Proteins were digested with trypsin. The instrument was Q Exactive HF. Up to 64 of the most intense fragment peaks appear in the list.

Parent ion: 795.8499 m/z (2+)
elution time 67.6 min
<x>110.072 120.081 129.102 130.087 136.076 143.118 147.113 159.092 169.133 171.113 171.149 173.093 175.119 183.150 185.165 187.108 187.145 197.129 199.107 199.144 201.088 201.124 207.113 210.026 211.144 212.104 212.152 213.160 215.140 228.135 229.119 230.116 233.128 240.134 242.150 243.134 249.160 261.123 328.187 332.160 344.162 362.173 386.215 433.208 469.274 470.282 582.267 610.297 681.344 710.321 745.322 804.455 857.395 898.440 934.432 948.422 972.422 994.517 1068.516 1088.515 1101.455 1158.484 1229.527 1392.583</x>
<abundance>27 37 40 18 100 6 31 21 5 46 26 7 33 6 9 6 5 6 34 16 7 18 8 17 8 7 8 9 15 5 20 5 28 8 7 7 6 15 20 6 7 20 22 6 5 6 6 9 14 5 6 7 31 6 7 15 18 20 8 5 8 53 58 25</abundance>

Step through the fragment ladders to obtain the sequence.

A precursor at m/z 795.8499 with charge 2+ means a neutral mass of 1589.685 Da.

y ions: C-terminus first, starting mass water plus a proton (19.018):
y1 175.119: +156.101 = R
y? 582.267: +407.148 = a gap, not read here
y? 710.321: +128.054 = Q
y? 857.395: +147.074 = F
y? 972.422: +115.027 = D
y? 1101.455: +129.033 = E
y? 1158.484: +57.029 = G
y? 1229.527: +71.043 = A
y? 1392.583: +163.056 = Y
MH+ - last y ion: 198.11 = a gap, perhaps P + T

b fragments, read from the N-terminus, starting with one proton (1.007):
b2 199.107: +198.100 = a gap, perhaps P + T
b3 362.173: +163.066 = Y
b4 433.208: +71.035 = A

Combined: <gap 198.100>YAGEDFQ<gap 407.148>R. These steps give only the mass of each gap.

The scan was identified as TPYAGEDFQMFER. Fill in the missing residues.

TP weighs 198.100, for the gap of 198.100.
MFE weighs 407.151, for the gap of 407.148.
Peptide mass: 1589.682 Da (calculated).

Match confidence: secure
What each peak is: {"120.081": "F immonium", "136.076": "Y immonium", "171.113": "a2", "175.119": "y1", "199.107": "b2", "233.128": "PY-CO internal", "261.123": "PY internal", "332.160": "PYA internal", "344.162": "b3-H2O", "362.173": "b3", "433.208": "b4", "582.267": "y4", "710.321": "y5", "745.322": "y12^2+", "857.395": "y6", "972.422": "y7", "1101.455": "y8", "1158.484": "y9", "1229.527": "y10", "1392.583": "y11"}